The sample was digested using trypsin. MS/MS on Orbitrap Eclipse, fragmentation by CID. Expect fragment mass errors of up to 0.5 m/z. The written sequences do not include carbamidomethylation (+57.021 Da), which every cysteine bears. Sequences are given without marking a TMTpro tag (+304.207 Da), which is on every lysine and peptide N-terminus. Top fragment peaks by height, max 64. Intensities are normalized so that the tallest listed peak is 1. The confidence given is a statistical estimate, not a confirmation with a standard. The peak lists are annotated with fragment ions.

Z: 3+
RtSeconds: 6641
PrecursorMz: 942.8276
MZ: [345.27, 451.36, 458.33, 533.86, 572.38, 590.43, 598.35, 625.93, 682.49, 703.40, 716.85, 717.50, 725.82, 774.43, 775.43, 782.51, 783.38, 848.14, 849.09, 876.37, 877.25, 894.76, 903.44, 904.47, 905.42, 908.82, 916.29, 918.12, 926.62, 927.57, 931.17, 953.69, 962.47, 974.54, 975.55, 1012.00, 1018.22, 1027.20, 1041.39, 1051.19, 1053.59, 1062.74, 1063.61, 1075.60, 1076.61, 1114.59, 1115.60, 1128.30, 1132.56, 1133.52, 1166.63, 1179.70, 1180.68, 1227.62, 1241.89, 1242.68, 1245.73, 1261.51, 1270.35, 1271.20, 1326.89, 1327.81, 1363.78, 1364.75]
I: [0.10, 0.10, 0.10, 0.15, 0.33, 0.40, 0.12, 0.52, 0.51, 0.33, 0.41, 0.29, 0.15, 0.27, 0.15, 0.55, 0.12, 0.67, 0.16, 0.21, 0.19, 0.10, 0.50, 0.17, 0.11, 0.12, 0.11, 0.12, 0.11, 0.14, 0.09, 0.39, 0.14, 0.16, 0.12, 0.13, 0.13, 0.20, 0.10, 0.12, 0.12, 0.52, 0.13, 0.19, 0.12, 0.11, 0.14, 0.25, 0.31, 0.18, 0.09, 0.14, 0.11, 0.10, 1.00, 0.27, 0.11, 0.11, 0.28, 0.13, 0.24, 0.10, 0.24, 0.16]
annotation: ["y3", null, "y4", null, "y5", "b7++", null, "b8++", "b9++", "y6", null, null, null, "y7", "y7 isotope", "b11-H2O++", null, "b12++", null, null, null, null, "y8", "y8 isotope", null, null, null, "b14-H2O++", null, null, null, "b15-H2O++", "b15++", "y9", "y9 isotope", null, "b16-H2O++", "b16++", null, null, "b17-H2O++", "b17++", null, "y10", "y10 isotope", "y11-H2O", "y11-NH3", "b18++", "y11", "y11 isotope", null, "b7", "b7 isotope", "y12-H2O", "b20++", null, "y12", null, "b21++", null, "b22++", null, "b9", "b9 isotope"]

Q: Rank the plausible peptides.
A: ICNNM[Oxidation]LLAISMIGTAEAMNLGIR
Est. probability: 0.99

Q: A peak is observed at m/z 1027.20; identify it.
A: m/z 1027.20 is labelled b16++, which refers to the first 16 residues (ICNNMLLAISMIGTAE), charge 2+.

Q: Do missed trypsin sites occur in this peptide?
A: Zero missed sites.